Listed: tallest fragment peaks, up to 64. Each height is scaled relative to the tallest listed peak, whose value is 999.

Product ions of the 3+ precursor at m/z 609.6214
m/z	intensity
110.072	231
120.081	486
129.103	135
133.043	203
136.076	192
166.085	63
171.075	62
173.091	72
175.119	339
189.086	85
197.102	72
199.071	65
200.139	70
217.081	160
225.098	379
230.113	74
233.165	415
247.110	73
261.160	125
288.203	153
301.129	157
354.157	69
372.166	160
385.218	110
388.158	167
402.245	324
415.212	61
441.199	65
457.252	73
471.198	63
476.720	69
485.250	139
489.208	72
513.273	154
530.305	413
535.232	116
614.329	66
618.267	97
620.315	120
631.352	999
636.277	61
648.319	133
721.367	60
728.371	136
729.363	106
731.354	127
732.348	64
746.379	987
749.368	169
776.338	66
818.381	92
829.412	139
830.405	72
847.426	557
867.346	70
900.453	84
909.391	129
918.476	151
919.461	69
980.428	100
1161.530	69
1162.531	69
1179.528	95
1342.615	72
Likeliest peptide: LFSHYTC[+57.0215]ATDTQNIR
ID confidence: very high
PTMs: carbamidomethylation on C7 | Formula: C78H119N23O26S | Calculated mass: 1825.8417 Da | Explained intensity: 85% | Bonds covered: 12 of 14 | Measured neutral mass: 1825.842 Da | Order not shown by the fragments: L1-F2, S3-H4
Peak identities: y(1)+ +R at 175.119, y(2)+ +I at 288.203, y(3)+ +N at 402.245, y(4)+ +Q at 530.305, y(5)+ +T at 631.352, y(6)+ +D at 746.379, y(7)+ +T at 847.426, y(11)+ at 1342.615, b(2)+ +LF at 261.160, b(4)+ +SH at 485.250, b(5)+ +Y at 648.319, b(6)+ +T at 749.368, b(7)+ +C[+57.0215] at 909.391, b(8)+ +A at 980.428, y(3)-NH3+ at 385.218, y(4)-NH3+ at 513.273, y(5)-NH3+ at 614.329, y(6)-H2O+ at 728.371, y(7)-H2O+ at 829.412, y(7)-NH3+ at 830.405, y(7)-H2O++ at 415.212, y(8)-H2O+ at 900.453, y(10)-H2O+ at 1161.530, b(6)-H2O+ at 731.354, a(2)+ at 233.165, a(4)+ at 457.252, a(5)+ at 620.315, a(6)+ at 721.367, internal AT at 173.091, internal TD-CO at 189.086, internal SH-CO at 197.102, internal TD-H2O at 199.071, internal TD at 217.081, internal SH at 225.098, internal TQ at 230.113, internal HY at 301.129, internal FSH-H2O at 354.157, internal FSH at 372.166, internal SHYT at 489.208, internal FSHY at 535.232, imm H at 110.072, imm F at 120.081, imm C(cam) at 133.043, imm Y at 136.076, y(10)-H2O+ M+1 at 1162.531

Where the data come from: Sample details: run type: standard. The spectra were recorded with HCD fragmentation. Sample: chemically synthesised peptides.